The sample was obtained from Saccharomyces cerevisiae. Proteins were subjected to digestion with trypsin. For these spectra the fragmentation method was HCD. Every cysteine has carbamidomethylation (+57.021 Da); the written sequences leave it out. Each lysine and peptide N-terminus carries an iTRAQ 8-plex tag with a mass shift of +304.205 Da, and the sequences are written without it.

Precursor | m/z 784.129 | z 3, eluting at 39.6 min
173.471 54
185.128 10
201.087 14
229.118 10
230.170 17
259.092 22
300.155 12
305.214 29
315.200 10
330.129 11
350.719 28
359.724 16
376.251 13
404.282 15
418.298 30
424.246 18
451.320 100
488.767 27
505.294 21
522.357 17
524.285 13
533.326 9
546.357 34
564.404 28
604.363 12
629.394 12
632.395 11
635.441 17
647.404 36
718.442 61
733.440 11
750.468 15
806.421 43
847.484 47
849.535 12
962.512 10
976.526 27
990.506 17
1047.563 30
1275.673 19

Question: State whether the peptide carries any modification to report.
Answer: None.

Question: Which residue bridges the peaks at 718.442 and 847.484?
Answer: Delta = 129.042; match: glutamate (E) (residue mass 129.043).

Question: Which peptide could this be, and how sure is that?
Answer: IQTAEEALDLIVDAIK
Conf.: almost certain, 99%

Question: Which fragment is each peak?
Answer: 185.128 int. AL, 201.087 int. AE, 229.118 int. LD, 259.092 int. EE, 300.155 int. ALD, 305.214 whole tag, 330.129 int. AEE, 418.298 b1, 451.320 y1, 546.357 b2, 564.404 y2, 629.394 b3-H2O, 635.441 y3, 647.404 b3, 718.442 b4, 733.440 y4-NH3, 750.468 y4, 847.484 b5, 849.535 y5, 976.526 b6, 1047.563 b7, 1275.673 b9

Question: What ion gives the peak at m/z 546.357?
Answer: The peak at m/z 546.357 is the ion b2, which here means the first 2 residues (IQ), charge 1+.

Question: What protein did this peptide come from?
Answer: Enolase 1 (ENO1, P00924), residues 219 to 234 (shared; other genes: 1).

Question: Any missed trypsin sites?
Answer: No, none.

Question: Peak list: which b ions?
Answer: b1, b2, b3, b4, b5, b6, b7 and b9.